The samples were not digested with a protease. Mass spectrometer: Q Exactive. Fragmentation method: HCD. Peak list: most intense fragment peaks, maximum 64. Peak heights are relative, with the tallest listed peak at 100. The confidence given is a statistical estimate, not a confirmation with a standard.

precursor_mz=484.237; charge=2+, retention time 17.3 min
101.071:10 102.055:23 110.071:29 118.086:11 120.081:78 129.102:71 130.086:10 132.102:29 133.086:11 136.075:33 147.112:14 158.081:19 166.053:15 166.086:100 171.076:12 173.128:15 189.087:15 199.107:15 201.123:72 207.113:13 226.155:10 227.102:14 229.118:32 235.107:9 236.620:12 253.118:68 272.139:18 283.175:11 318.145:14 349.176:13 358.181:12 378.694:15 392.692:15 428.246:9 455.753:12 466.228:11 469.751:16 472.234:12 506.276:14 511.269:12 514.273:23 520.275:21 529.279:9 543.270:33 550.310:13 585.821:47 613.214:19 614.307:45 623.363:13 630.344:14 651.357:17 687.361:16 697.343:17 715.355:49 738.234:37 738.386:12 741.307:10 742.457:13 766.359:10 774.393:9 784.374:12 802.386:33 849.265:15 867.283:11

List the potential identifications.
- RPAM[Oxidation]AATSF (confidence 99%)

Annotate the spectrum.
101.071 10 ?
102.055 23 ?
110.071 29 ?
118.086 11 ?
120.081 78 imm F
129.102 71 ?
130.086 10 ?
132.102 29 ?
133.086 11 ?
136.075 33 ?
147.112 14 ?
158.081 19 ?
166.053 15 ?
166.086 100 y1
171.076 12 ?
173.128 15 ?
189.087 15 ?
199.107 15 ?
201.123 72 ?
207.113 13 ?
226.155 10 ?
227.102 14 ?
229.118 32 ?
235.107 9 y2-H2O
236.620 12 b4^2
253.118 68 y2
272.139 18 b5^2
283.175 11 ?
318.145 14 ?
349.176 13 b7-H2O^2
358.181 12 b7^2
378.694 15 ?
392.692 15 b8-H2O^2
428.246 9 ?
455.753 12 ?
466.228 11 ?
469.751 16 ?
472.234 12 b4
506.276 14 ?
511.269 12 ?
514.273 23 ?
520.275 21 ?
529.279 9 ?
543.270 33 b5
550.310 13 b6-CH4SO
585.821 47 ?
613.214 19 ?
614.307 45 b6
623.363 13 ?
630.344 14 ?
651.357 17 b7-CH4SO
687.361 16 a7
697.343 17 b7-H2O
715.355 49 b7
738.234 37 ?
738.386 12 b8-CH4SO
741.307 10 ?
742.457 13 ?
766.359 10 ?
774.393 9 a8
784.374 12 b8-H2O
802.386 33 b8
849.265 15 ?
867.283 11 ?